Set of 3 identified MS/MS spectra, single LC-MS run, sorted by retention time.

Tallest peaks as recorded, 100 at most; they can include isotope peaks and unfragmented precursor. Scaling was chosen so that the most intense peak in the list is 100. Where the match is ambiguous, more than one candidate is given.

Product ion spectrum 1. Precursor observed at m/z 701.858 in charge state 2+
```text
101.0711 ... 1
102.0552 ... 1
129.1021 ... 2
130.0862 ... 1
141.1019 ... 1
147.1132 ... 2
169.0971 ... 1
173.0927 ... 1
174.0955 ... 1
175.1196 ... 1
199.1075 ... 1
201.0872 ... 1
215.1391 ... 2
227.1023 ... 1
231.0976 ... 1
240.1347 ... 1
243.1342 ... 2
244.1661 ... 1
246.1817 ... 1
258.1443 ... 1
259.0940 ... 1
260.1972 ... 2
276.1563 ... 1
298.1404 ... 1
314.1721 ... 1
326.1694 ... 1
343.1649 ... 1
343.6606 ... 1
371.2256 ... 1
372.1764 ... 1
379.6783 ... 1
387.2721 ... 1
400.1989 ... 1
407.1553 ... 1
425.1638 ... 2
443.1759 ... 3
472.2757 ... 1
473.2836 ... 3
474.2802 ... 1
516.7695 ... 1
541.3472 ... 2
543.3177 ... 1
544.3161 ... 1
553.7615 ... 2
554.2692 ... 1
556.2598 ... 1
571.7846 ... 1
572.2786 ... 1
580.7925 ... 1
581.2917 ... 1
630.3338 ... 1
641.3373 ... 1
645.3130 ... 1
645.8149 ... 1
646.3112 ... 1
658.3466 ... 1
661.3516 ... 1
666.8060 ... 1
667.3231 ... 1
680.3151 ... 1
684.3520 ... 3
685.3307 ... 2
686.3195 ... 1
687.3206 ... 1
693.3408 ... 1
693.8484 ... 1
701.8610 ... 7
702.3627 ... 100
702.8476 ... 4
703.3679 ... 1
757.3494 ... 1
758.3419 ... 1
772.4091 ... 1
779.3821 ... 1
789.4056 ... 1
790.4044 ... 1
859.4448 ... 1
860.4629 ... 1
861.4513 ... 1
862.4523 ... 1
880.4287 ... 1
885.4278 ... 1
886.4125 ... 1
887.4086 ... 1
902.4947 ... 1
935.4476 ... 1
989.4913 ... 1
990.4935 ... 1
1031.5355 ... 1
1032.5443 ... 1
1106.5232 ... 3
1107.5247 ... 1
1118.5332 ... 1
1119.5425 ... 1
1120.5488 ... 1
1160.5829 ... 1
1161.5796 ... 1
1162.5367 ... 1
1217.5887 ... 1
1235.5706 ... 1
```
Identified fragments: y1 +K at 147.1132, y2 +E at 276.1563, y5 +KQE at 661.3516, y6 +Q at 789.4056, y7 +L at 902.4947, y8 +E at 1031.5355, y9 +E at 1160.5829, y9²⁺ at 580.7925, y10²⁺ +E at 645.3130, b2 +LE at 243.1342, b3 +E at 372.1764, y1-H2O at 129.1021, y1-NH3 at 130.0862, y2-H2O at 258.1443, y9-H2O²⁺ at 571.7846, y9-NH3²⁺ at 572.2786, a2 at 215.1391, precursor-NH3²⁺ at 693.3408, precursor²⁺ at 701.8610, Q immonium at 101.0711, E immonium at 102.0552, y9²⁺ M+1 at 581.2917, y10²⁺ M+1 at 645.8149, y10²⁺ M+2 at 646.3112, precursor-NH3²⁺ M+1 at 693.8484, y8 M+1 at 1032.5443, y9 M+1 at 1161.5796
What it could be:
#1 LEEELQKQEEK (prob. 99%)

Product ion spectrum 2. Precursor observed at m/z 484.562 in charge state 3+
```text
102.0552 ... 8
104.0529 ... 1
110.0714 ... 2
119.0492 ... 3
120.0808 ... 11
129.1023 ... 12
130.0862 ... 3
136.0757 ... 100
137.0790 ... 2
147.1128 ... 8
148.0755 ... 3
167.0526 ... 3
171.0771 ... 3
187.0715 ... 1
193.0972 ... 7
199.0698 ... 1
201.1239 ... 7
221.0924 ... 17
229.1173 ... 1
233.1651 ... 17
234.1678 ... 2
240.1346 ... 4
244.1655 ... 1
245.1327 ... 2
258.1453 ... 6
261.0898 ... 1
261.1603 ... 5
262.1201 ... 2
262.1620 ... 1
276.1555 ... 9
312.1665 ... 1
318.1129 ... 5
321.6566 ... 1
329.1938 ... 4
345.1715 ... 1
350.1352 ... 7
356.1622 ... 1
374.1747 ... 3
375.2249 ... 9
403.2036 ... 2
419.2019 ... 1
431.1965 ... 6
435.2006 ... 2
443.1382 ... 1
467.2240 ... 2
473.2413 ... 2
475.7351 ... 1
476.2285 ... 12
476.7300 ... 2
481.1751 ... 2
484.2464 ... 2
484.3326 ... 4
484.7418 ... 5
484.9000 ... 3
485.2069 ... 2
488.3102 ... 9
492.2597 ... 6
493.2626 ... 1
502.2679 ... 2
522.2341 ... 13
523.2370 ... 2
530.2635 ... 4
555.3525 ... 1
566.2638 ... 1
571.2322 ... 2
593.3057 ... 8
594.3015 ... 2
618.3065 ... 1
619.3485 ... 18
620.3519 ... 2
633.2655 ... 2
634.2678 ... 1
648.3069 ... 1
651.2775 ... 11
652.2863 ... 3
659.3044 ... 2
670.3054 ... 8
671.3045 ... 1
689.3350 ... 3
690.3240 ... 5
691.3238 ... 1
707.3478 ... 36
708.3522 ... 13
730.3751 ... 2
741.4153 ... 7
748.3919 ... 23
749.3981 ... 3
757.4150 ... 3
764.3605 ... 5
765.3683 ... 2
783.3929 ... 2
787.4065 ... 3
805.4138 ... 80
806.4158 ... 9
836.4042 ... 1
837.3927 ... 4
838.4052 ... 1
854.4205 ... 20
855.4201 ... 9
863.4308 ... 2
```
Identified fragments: y3 +MRE at 435.2006, y4 +S at 522.2341, y5 +E at 651.2775, y6 +L at 764.3605, y7 +V at 863.4308, y10²⁺ +DEK at 618.3065, y5-H2O at 633.2655, y6-NH3²⁺ at 374.1747, b2-H2O at 199.0698, b4-H2O at 443.1382, b5-H2O at 571.2322, b6-H2O at 670.3054, b7-H2O at 783.3929, a1 at 102.0552, M immonium at 104.0529, y4 M+1 at 523.2370, y5-H2O M+1 at 634.2678, y5 M+1 at 652.2863, b6-H2O M+1 at 671.3045, y6 M+1 at 765.3683
What it could be:
#1 ESDEKVLESMRE (prob. 90%)
Apparently also in the isolation window: YGEMLVEK [z=2] - y1 at 147.1128, b2 at 221.0924, y2 at 276.1555, b3 at 350.1352, y3 at 375.2249, b4 at 481.1751, y4 at 488.3102, y5 at 619.3485, y6 at 748.3919, y7 at 805.4138

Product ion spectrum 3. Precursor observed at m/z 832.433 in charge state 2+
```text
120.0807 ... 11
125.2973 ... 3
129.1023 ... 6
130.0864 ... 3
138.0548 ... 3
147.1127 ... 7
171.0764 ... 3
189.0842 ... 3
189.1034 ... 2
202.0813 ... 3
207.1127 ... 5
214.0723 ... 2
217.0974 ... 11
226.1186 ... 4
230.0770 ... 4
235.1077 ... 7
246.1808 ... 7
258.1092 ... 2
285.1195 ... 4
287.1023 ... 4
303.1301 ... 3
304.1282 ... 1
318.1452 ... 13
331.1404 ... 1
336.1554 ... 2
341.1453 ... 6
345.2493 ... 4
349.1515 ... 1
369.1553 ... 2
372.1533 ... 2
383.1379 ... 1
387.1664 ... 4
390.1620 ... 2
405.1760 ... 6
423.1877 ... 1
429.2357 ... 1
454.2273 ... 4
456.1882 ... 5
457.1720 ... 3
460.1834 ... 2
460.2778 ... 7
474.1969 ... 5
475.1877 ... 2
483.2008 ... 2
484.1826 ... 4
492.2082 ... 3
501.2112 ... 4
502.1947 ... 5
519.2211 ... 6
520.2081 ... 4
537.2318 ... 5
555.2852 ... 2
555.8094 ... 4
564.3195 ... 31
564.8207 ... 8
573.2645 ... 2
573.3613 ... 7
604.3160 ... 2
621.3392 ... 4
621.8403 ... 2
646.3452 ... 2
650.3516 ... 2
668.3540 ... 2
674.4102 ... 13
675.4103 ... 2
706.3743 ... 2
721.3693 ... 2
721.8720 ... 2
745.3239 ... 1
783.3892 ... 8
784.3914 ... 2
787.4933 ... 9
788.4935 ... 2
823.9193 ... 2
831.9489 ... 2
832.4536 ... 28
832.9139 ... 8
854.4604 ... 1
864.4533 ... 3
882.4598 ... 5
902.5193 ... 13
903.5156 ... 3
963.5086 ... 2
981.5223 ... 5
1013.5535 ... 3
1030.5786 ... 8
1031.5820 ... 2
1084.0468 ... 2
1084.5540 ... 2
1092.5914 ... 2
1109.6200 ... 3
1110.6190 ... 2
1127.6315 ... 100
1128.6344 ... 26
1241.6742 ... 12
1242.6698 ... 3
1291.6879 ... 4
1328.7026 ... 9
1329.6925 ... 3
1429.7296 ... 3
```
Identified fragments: y1 +K at 147.1127, y2 +V at 246.1808, y3 +V at 345.2493, y4 +D at 460.2778, y5 +L at 573.3613, y6 +T at 674.4102, y7 +L at 787.4933, y8 +D at 902.5193, y9 +Q at 1030.5786, y10 +P at 1127.6315, y10²⁺ at 564.3195, y11 +N at 1241.6742, y11²⁺ at 621.3392, y12 +S at 1328.7026, b2 +FS at 235.1077, b3 +T at 336.1554, b4 +S at 423.1877, b5 +N at 537.2318, y1-H2O at 129.1023, y1-NH3 at 130.0864, y9-NH3 at 1013.5535, y10-H2O at 1109.6200, y10-NH3²⁺ at 555.8094, y13-H2O²⁺ at 706.3743, b2-H2O at 217.0974, b3-H2O at 318.1452, b4-H2O at 405.1760, b5-H2O at 519.2211, b5-NH3 at 520.2081, a2 at 207.1127, precursor-NH3²⁺ at 823.9193, internal SN at 202.0813, internal PQ at 226.1186, internal TSN-H2O at 285.1195, internal TSN at 303.1301, internal PQD at 341.1453, internal STSN at 390.1620, internal TLDV at 429.2357, internal PQDL at 454.2273, F immonium at 120.0807, y10²⁺ M+1 at 564.8207, y11²⁺ M+1 at 621.8403, y6 M+1 at 675.4103, y7 M+1 at 788.4935, y8 M+1 at 903.5156, y9 M+1 at 1031.5820, y10-H2O M+1 at 1110.6190, y10 M+1 at 1128.6344, y11 M+1 at 1242.6698
What it could be:
#1 FSTSNPQDLTLDVVK (prob. 99%)

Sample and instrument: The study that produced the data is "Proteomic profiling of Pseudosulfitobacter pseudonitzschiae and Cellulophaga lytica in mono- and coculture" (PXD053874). Organisms in this study: Cellulophaga lytica and Pseudosulfitobacter pseudonitzschiae. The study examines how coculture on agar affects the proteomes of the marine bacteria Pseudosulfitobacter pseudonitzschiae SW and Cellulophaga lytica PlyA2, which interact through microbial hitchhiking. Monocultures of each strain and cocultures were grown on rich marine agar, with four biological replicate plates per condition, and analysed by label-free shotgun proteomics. The protease used was trypsin. Acquisition: HCD on Orbitrap Exploris 480.